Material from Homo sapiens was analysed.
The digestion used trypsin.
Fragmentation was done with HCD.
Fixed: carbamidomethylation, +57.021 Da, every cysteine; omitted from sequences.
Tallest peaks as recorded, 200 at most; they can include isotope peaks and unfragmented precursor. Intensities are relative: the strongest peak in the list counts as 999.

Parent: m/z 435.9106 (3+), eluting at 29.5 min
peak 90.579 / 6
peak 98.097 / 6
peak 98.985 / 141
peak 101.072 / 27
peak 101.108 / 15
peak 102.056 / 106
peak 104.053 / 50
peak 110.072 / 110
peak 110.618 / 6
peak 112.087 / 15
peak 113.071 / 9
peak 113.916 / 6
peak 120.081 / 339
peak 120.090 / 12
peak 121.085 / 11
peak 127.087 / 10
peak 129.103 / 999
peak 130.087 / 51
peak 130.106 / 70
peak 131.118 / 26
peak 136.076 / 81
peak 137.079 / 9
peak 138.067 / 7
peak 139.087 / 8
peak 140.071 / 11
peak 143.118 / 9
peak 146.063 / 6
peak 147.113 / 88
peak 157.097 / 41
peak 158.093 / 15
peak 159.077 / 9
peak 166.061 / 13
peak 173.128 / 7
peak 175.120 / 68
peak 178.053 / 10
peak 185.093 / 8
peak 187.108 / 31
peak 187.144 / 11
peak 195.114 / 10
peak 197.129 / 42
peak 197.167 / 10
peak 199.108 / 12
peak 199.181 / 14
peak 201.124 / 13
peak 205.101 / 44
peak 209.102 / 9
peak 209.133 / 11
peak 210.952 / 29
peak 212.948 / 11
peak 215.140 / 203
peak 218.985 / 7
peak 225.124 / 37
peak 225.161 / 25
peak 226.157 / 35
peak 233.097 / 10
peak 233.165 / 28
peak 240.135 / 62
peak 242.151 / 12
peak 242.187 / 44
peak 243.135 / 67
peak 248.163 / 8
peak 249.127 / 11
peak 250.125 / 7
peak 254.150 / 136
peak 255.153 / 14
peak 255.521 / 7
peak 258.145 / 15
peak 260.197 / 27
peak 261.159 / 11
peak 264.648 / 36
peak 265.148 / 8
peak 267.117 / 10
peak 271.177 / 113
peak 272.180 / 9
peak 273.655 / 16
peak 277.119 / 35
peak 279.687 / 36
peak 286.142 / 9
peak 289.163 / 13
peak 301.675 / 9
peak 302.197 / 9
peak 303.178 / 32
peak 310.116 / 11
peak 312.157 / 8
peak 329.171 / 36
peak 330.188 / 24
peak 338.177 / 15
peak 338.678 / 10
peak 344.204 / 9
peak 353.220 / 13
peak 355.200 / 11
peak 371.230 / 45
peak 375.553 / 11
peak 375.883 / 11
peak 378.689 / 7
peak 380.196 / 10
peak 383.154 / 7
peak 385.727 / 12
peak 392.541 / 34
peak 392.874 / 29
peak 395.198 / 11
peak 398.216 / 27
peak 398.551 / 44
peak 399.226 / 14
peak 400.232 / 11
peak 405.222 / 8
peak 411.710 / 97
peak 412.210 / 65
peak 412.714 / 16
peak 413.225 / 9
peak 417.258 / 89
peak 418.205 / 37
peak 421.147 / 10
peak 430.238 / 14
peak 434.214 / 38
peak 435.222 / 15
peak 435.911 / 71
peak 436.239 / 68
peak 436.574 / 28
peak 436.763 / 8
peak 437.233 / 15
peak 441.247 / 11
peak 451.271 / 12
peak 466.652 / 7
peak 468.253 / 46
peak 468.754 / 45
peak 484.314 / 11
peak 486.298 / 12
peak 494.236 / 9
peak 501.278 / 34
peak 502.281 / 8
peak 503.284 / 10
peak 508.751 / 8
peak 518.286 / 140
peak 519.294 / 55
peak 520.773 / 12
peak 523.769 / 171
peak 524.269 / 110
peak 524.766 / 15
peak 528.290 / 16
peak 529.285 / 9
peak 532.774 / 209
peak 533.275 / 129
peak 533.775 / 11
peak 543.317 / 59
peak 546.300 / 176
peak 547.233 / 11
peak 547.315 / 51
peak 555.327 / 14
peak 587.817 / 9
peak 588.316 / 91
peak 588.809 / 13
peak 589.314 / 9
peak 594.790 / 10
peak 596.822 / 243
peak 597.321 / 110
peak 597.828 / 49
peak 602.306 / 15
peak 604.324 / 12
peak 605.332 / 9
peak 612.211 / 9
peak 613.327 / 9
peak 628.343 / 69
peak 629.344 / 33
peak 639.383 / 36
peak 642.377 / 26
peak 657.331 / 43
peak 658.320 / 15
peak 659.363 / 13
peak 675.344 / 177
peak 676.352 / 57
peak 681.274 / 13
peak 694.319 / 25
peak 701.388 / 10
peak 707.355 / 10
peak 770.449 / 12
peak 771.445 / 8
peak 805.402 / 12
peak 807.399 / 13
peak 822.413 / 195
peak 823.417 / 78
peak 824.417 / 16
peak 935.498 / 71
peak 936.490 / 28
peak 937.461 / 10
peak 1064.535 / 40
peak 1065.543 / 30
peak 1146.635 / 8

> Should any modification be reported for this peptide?
No modification to report.

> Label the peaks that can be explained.
147.113 → y1
417.258 → y3
209.133 → y3²⁺
546.300 → y4
273.655 → y4²⁺
675.344 → y5
338.177 → y5²⁺
822.413 → y6
411.710 → y6²⁺
935.498 → y7
468.253 → y7²⁺
1064.535 → y8
532.774 → y8²⁺
596.822 → y9²⁺
398.216 → y9³⁺
242.187 → b2
371.230 → b3
484.314 → b4
129.103 → y1-H2O
130.087 → y1-NH3
528.290 → y4-H2O
264.648 → y4-H2O²⁺
657.331 → y5-H2O
658.320 → y5-NH3
329.171 → y5-H2O²⁺
523.769 → y8-H2O²⁺
587.817 → y9-H2O²⁺
225.161 → b2-NH3
353.220 → b3-H2O
430.238 → parent-NH3³⁺
435.911 → parent³⁺
101.108 → K immonium
102.056 → E immonium
112.087 → R-NH3 immonium
120.081 → F immonium
121.085 → F immonium 13C
130.106 → y1-H2O 13C
265.148 → y4-H2O²⁺ 13C
338.678 → y5²⁺ 13C
412.210 → y6²⁺ 13C
412.714 → y6²⁺ 13C2
468.754 → y7²⁺ 13C
524.269 → y8-H2O²⁺ 13C
533.275 → y8²⁺ 13C
533.775 → y8²⁺ 13C2
597.321 → y9²⁺ 13C
597.828 → y9²⁺ 13C2
676.352 → y5 13C
823.417 → y6 13C
824.417 → y6 13C2
1065.543 → y8 13C

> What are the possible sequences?
1. LKELFEENRK (confidence 0.99)